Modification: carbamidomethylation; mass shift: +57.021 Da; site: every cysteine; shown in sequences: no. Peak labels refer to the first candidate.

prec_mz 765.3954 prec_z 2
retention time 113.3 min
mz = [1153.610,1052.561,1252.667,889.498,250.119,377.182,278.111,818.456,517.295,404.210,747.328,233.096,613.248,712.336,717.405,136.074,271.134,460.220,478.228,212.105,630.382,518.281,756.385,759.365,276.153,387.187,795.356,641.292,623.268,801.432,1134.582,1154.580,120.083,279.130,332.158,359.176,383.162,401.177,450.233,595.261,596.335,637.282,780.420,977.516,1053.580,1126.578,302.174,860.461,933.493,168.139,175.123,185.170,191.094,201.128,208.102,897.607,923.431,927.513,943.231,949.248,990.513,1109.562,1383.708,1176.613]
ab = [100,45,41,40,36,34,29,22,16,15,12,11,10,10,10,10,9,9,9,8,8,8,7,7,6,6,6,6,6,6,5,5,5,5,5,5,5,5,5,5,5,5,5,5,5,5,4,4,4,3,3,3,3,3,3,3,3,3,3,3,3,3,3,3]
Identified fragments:
mz,ion
276.15,y2 +EK
404.21,y3 +Q
517.30,y4 +L
630.38,y5 +L
717.41,y6 +S
818.46,y7 +T
889.50,y8 +A
1052.56,y9 +Y
1153.61,y10 +T
1252.67,y11 +V
278.11,b2 +NY
377.18,b3 +V
478.23,b4 +T
641.29,b5 +Y
712.34,b6 +A
1126.58,b10
387.19,y3-NH3
801.43,y7-NH3
518.28,y9-NH3++
359.18,b3-H2O
460.22,b4-H2O
795.36,b7-H2O
1109.56,b10-NH3
250.12,a2
450.23,a4
756.39,precursor-H2O++
136.07,immonium Y
Best match: NYVTYATSLLQEK
Estimated probability: 99%
Alternative assignments: -
Mods: none; Chemical formula: C69H108N16O23; Precursor error: -0.7 ppm; Cleavages seen: 10 of 12; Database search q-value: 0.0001; Measured neutral mass: 1528.776 Da; Residues the ladder does not order: N1-Y2, E12-K13

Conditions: Sample conditions: organism: Hordeum vulgare; strain: Golden Promise; material: embryo; extract: phosphopeptide enrichment (HAMMOC, titania). Enzyme used for proteolysis: trypsin. MS/MS acquired on TripleTOF 5600.